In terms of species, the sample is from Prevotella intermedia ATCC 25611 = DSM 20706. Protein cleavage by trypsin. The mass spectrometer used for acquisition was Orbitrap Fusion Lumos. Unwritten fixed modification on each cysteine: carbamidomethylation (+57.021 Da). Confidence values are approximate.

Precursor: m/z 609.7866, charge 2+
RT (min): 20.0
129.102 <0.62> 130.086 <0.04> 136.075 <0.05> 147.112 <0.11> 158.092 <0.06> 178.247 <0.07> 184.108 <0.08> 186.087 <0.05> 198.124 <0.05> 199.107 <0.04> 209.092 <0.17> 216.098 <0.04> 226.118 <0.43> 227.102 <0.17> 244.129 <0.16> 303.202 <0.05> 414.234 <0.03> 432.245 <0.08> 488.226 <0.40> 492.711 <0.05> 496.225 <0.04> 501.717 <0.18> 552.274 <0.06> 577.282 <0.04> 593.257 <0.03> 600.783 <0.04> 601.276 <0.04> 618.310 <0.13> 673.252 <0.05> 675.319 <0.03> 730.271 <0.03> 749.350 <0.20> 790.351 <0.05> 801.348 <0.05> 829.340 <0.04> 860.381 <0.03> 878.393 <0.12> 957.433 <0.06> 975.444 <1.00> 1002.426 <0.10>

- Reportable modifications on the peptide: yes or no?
  No reportable modification.

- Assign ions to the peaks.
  [(147.112, "y1 +K"), (303.202, "y3 +GV"), (432.245, "y4 +E"), (618.310, "y6 +GE"), (749.350, "y7 +M"), (878.393, "y8 +E"), (975.444, "y9 +P"), (488.226, "y9++"), (552.274, "y10++ +K"), (244.129, "b2 +DK"), (129.102, "y1-H2O"), (130.086, "y1-NH3"), (414.234, "y4-H2O"), (860.381, "y8-H2O"), (957.433, "y9-H2O"), (226.118, "b2-H2O"), (227.102, "b2-NH3"), (600.783, "p-H2O++"), (673.252, "int(PEMGEE)")]

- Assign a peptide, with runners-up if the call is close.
  1. DKPEMGEEGVK 0.99

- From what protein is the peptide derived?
  Fibronectin type-III domain-containing protein (CUB97_04805, A0A2M8M8V0), residues 326 to 336 (other genes whose proteins hold it: 11).

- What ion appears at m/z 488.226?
  The m/z 488.226 peak is y9++, meaning the last 9 residues (PEMGEEGVK), charge 2+.